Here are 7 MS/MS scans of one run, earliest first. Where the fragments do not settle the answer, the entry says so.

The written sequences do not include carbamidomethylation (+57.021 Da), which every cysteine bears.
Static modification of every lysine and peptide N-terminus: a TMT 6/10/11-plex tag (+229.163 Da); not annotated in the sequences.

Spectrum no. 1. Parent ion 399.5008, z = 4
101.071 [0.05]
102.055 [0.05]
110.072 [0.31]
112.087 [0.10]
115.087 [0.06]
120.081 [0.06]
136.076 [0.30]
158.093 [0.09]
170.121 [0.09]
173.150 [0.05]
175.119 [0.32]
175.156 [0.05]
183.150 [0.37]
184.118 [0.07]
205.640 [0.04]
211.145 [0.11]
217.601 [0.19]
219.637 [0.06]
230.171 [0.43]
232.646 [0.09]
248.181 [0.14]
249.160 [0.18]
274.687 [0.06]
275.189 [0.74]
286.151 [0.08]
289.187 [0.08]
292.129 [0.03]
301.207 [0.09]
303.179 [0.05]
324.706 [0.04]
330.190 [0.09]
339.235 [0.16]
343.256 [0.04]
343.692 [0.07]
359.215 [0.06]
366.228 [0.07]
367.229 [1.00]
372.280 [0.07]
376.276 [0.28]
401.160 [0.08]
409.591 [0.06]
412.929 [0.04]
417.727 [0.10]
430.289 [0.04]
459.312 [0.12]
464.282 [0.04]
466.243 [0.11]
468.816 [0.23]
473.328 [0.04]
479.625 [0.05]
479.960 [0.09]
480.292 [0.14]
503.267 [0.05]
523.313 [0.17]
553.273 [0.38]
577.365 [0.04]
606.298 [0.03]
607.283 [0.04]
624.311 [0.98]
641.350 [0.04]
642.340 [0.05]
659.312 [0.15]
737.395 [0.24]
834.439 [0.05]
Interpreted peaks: 102.055 [immonium E], 112.087 [immonium R-NH3], 158.093 [y1-NH3], 175.119 [y1], 230.171 [tag ion], 330.190 [b4++], 359.215 [b1], 409.591 [b7+++], 412.929 [y9+++], 468.816 [y6++], 503.267 [b3], 641.350 [b4-H2O], 642.340 [b4-NH3]
ID: ESGRPIKPPR
Posterior probability: 40%

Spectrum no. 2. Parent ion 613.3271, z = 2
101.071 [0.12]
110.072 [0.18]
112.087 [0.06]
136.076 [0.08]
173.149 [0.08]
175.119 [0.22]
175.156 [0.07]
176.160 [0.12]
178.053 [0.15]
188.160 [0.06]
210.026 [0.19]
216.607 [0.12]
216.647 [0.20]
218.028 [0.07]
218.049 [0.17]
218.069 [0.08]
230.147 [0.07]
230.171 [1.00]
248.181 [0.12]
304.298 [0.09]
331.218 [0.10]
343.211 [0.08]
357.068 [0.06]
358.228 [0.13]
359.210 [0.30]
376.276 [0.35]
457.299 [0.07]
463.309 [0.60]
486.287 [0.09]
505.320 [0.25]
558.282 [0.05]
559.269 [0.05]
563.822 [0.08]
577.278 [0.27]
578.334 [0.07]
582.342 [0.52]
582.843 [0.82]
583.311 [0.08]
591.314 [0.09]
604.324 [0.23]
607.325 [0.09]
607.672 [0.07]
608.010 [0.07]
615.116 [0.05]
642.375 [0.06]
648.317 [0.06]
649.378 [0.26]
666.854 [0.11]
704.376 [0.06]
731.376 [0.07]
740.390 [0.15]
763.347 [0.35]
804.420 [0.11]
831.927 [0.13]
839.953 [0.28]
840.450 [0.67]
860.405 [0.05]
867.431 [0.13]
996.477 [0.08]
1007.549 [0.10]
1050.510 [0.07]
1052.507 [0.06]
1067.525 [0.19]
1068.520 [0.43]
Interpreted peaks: no ion series assigned
ID: unidentified

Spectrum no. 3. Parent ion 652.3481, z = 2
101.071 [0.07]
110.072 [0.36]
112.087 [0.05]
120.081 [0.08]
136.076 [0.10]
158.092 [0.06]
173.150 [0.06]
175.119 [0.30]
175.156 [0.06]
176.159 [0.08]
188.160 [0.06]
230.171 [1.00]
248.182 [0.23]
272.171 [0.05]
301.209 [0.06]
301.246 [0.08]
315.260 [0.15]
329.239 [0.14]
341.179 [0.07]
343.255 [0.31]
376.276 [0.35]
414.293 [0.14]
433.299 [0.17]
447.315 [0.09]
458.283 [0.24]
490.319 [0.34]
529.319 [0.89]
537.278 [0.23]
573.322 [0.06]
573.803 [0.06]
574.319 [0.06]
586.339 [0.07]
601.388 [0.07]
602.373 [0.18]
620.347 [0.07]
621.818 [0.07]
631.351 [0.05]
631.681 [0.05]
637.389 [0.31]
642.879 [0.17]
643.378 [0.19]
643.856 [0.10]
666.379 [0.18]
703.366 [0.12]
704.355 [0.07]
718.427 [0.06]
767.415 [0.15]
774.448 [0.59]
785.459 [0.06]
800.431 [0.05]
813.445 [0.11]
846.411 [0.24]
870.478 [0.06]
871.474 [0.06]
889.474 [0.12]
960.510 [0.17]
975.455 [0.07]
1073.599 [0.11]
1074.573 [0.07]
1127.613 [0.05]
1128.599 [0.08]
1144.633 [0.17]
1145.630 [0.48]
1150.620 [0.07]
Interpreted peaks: 101.071 [immonium Q], 112.087 [immonium R-NH3], 120.081 [immonium F], 158.092 [y1-NH3], 175.119 [y1], 230.171 [tag ion], 301.246 [a1], 329.239 [b1], 458.283 [b2], 537.278 [y4], 767.415 [b5], 846.411 [y7], 975.455 [y8]
ID: VEPPDQSFR
Posterior probability: 65%
Likely co-fragmented peptide: LADHFGGK (2+, m/z 651.88): 376.276 [y1], 414.293 [b2], 433.299 [y2], 490.319 [y3], 529.319 [b3], 637.389 [y4], 666.379 [b4], 774.448 [y5], 813.445 [b5], 889.474 [y6], 960.510 [y7]

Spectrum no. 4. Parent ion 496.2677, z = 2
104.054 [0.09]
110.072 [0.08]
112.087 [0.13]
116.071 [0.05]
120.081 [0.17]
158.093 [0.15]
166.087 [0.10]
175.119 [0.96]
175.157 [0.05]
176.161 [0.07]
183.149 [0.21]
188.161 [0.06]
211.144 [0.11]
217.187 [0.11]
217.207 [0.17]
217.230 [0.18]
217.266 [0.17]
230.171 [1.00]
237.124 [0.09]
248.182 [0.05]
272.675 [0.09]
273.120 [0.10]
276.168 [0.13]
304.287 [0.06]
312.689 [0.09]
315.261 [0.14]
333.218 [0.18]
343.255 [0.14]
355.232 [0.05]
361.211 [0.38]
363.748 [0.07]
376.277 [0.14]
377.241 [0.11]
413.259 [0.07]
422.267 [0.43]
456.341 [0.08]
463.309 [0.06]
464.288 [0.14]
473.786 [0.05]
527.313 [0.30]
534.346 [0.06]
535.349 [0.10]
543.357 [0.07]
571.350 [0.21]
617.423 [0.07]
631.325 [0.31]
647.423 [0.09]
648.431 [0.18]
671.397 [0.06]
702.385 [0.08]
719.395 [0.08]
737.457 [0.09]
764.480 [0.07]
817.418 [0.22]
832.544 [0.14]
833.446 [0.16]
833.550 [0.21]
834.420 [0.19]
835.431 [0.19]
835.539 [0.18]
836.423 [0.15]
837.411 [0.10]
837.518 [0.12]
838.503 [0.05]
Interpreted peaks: no ion series assigned
ID: unassigned

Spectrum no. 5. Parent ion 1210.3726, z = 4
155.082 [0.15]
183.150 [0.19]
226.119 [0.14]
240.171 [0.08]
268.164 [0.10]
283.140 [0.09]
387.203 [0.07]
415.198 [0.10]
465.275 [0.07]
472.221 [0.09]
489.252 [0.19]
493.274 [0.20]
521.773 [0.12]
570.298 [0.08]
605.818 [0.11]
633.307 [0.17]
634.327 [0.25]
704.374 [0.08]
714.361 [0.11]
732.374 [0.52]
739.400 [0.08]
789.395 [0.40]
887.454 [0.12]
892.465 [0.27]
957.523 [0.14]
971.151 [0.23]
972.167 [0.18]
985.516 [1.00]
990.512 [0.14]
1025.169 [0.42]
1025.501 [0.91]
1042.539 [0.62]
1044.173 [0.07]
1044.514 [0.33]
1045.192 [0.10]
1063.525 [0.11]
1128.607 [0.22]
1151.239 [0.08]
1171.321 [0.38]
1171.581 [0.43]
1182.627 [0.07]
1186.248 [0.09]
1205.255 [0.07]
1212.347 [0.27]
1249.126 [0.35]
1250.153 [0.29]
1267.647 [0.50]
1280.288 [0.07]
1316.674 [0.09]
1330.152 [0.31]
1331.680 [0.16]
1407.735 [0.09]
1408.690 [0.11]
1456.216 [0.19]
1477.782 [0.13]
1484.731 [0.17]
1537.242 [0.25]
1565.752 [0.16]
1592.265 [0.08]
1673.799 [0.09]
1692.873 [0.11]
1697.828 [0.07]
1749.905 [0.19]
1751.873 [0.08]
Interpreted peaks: no ion series assigned
ID: no peptide assigned

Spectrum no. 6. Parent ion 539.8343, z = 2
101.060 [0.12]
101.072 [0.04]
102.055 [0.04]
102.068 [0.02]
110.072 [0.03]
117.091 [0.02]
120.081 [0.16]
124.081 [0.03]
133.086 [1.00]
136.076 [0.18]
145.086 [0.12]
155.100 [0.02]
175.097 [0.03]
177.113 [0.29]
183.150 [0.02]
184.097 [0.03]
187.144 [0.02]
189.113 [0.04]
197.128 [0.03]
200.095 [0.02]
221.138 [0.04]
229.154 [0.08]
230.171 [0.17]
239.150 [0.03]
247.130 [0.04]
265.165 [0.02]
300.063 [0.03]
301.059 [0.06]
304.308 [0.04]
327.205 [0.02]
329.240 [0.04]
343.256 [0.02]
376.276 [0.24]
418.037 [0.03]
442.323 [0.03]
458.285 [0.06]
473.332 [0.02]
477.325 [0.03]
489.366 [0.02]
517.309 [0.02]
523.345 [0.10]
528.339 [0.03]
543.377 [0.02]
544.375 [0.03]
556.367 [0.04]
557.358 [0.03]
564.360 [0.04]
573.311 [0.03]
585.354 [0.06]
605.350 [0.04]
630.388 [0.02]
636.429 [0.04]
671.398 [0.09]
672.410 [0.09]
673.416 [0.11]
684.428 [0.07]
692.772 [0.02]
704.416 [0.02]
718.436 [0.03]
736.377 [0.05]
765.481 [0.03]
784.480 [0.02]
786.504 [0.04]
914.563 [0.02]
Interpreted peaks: no ion series assigned
ID: no reliable match

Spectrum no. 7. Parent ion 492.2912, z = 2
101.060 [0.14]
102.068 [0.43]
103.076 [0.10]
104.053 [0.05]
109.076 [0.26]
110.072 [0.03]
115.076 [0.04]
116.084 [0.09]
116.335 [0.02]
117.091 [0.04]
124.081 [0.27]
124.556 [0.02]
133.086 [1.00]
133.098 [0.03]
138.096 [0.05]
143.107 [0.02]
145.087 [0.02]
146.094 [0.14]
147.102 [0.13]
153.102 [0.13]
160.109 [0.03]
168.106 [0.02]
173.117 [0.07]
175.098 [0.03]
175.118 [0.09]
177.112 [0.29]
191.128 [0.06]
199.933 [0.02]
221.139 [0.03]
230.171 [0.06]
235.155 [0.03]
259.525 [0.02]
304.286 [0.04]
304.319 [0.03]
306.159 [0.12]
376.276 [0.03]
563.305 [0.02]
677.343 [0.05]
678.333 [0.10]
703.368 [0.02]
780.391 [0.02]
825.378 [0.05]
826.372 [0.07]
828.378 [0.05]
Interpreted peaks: no ion series assigned
ID: no reliable match

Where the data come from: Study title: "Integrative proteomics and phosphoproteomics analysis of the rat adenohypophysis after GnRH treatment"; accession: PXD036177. Taxonomy: Rattus norvegicus. The peptides result from digestion with trypsin. The instrument was Q Exactive HF, and the fragmentation method was HCD.